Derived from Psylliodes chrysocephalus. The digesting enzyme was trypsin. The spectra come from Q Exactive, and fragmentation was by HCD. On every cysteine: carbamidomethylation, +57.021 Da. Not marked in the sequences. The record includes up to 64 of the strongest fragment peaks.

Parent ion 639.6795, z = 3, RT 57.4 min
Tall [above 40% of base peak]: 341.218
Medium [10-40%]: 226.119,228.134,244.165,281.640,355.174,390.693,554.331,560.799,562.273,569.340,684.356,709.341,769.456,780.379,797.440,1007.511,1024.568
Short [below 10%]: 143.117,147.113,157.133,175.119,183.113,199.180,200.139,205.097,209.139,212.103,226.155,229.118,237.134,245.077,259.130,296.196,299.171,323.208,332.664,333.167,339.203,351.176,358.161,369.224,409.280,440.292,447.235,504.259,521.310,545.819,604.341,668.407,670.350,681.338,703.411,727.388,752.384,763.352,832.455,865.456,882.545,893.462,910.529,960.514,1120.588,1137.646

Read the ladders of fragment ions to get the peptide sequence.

The precursor at m/z 639.6795, charge 3+, has a neutral mass of 1916.017 Da.

For the y series, read from the C-terminus and start from water plus a proton (19.018):
y1 147.113: +128.095 = K
y2 244.165: +97.052 = P
y3 341.218: +97.053 = P
y4 440.292: +99.074 = V
y6 684.356: +244.064 = a gap that could be D + E
y7 797.440: +113.084 = L/I
y8 910.529: +113.089 = L/I
y9 1024.568: +114.039 = N
y10 1137.646: +113.078 = L/I
Step from the last y ion to MH+: 779.38 = a gap, left open

b series, read from the N-terminus, starting from a proton (1.007):
b2 237.134: +236.127 = a gap that could be H + V
b3 351.176: +114.042 = N
b5 562.273: +211.097 = a gap that could be N + P
b6 709.341: +147.068 = F
b7 780.379: +71.038 = A
b8 893.462: +113.083 = L/I
b9 1007.511: +114.049 = N
b10 1120.588: +113.077 = L/I

Putting the steps together: [gap 236.127]N[gap 211.097]FALNLL[gap 244.064]VPPK. This is not a full sequence. L is written for L/I.

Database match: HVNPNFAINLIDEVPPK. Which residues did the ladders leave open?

236.127 Da is HV, whose residues add up to 236.127.
211.097 Da is PN, whose residues add up to 211.096.
244.064 Da is DE, whose residues add up to 244.070.
The whole peptide comes to 1916.016 Da, against 1916.017 measured.

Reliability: confident, 99%
Labelled peaks: 147.113 [y1], 244.165 [y2], 341.218 [y3], 440.292 [y4], 684.356 [y6], 797.440 [y7], 910.529 [y8], 1024.568 [y9], 1137.646 [y10], 237.134 [b2], 351.176 [b3], 562.273 [b5], 281.640 [b5++], 709.341 [b6], 355.174 [b6++], 780.379 [b7], 390.693 [b7++], 893.462 [b8], 447.235 [b8++], 1007.511 [b9], 504.259 [b9++], 1120.588 [b10], 560.799 [b10++], 226.155 [y2-H2O], 323.208 [y3-H2O], 333.167 [b3-H2O], 763.352 [b7-NH3], 209.139 [a2], 752.384 [a7], 200.139 [internal-IN-CO], 212.103 [internal-NP], 228.134 [internal-IN], 229.118 [internal-ID], 245.077 [internal-DE], 299.171 [internal-AIN], 358.161 [internal-IDE]